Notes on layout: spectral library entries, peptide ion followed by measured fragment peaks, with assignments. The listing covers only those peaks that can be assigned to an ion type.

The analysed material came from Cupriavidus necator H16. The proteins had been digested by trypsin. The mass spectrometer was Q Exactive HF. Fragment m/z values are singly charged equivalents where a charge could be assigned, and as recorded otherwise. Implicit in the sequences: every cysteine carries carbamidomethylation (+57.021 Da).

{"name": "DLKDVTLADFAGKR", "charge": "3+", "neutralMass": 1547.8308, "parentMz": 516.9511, "mzs": [120.081, 175.119, 186.124, 187.108, 187.144, 201.123, 215.103, 215.140, 229.119, 316.151, 343.199, 360.236, 431.273, 472.240, 571.313, 578.342, 654.342, 672.353, 693.368, 764.401], "intensities": [999, 609, 83, 130, 139, 551, 81, 139, 132, 110, 74, 399, 380, 87, 71, 328, 131, 97, 338, 291], "annotation": ["immonium F", "y1", "int(GK)", "int(DV-CO)", "int(TL-CO)", "a2", "int(DV)", "int(TL)", "b2", "int(DVT)", "int(KDV)", "y3", "y4", "b4", "b5", "y5", "b6-H2O", "b6", "y6", "y7"]}
Certainty: 99%